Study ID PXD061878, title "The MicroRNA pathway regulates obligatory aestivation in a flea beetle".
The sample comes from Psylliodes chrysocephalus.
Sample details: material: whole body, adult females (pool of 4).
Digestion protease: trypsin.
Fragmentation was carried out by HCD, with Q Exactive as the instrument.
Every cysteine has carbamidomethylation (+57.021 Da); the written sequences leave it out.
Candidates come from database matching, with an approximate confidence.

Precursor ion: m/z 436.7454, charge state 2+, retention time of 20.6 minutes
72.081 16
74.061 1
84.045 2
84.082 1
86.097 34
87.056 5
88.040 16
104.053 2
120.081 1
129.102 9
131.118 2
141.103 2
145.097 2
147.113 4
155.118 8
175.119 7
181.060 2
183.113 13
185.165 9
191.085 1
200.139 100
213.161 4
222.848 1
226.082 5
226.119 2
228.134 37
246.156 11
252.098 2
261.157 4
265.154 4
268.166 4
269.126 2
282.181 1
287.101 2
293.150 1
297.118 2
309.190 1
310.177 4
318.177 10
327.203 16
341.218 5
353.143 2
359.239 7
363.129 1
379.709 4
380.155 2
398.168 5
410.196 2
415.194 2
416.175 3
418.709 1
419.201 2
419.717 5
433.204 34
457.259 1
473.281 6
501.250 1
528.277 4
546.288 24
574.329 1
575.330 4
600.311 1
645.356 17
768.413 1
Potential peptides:
1) NLVIN(+0.98)GNK [confident, 99%]
Precursor mass error: -0.1 ppm
Matched intensity: 69%
Backbone bonds with an ion: 6 of 7
Protein: Glyceraldehyde-3-phosphate dehydrogenase (PSYICH_LOCUS6819, A0A9P0CQT7)
Taxon: Psylliodes chrysocephalus
Measured neutral mass: 871.476 Da
Peak labels: [(200.14, "a2"), (228.13, "b2"), (433.20, "y4"), (86.10, "immonium L/I"), (546.29, "y5"), (645.36, "y6"), (72.08, "immonium V"), (327.20, "b3"), (318.18, "y3"), (185.17, "int. LV-CO"), (129.10, "y1-H2O"), (87.06, "a1"), (147.11, "y1"), (261.16, "y2"), (213.16, "int. LV"), (310.18, "b3-NH3"), (416.18, "y4-NH3"), (415.19, "y4-H2O"), (287.10, "int. N(+0.98)GN"), (309.19, "b3-H2O"), (84.08, "immonium K-NH3")]